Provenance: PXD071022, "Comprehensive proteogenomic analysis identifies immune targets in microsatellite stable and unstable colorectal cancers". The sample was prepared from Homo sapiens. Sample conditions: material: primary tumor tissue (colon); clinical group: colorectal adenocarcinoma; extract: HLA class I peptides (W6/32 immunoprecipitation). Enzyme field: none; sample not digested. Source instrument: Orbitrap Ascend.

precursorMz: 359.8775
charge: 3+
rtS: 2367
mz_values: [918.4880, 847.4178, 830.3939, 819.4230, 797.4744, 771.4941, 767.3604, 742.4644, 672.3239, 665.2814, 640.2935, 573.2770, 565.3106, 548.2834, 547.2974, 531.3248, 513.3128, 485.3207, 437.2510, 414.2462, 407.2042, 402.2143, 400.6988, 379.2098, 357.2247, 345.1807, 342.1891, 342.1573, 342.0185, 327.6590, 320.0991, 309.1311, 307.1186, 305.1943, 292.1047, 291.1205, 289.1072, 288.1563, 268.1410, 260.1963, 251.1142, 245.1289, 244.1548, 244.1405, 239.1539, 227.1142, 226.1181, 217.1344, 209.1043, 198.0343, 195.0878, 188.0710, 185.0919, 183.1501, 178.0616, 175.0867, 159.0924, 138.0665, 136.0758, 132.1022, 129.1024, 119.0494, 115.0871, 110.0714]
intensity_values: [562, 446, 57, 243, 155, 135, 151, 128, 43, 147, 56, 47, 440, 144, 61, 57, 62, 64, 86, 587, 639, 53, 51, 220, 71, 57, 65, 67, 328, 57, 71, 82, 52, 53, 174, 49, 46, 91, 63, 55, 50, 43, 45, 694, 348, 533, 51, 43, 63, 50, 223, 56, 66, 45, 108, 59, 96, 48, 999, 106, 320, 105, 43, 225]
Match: RSLGVQRVY, 99%
Molecular formula: C47H80N16O13 | Calculated mass: 1076.6091 Da | Mass error: +1.5 ppm | Explained intensity: 37% | Neutral mass: 1076.611 Da | Residues whose order the peaks leave open: R1-S2, V8-Y9
Explained peaks:
136.0758: immonium Y
227.1142: b2-NH3
244.1405: b2
357.2247: b3
414.2462: b4
437.2510: y3
485.3207: a5
513.3128: b5
547.2974: y4-H2O
548.2834: y4-NH3
565.3106: y4
797.4744: b7